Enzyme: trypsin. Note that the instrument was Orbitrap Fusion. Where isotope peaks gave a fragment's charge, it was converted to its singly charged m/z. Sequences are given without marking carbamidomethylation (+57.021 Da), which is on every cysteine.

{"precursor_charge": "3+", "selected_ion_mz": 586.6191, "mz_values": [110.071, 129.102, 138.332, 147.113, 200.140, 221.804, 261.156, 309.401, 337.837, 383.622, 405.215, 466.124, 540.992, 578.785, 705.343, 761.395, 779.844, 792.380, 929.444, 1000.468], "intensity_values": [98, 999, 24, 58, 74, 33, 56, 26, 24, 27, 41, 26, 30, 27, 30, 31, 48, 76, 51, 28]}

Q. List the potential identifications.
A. AKDDISQAHSTAQGSNK (confidence 0.99)

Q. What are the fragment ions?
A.
- imm. H, 110.071
- y1-H2O, 129.102
- y1, 147.113
- b2, 200.140
- y2, 261.156
- y4, 405.215
- y7, 705.343
- y15++, 779.844
- y8, 792.380
- y9, 929.444
- y10, 1000.468

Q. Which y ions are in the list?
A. y1, y2, y4, y7, y8, y9, y10 and y15.

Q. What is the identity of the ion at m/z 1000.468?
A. m/z 1000.468 is labelled y10, which refers to the last 10 residues (AHSTAQGSNK), charge 1+.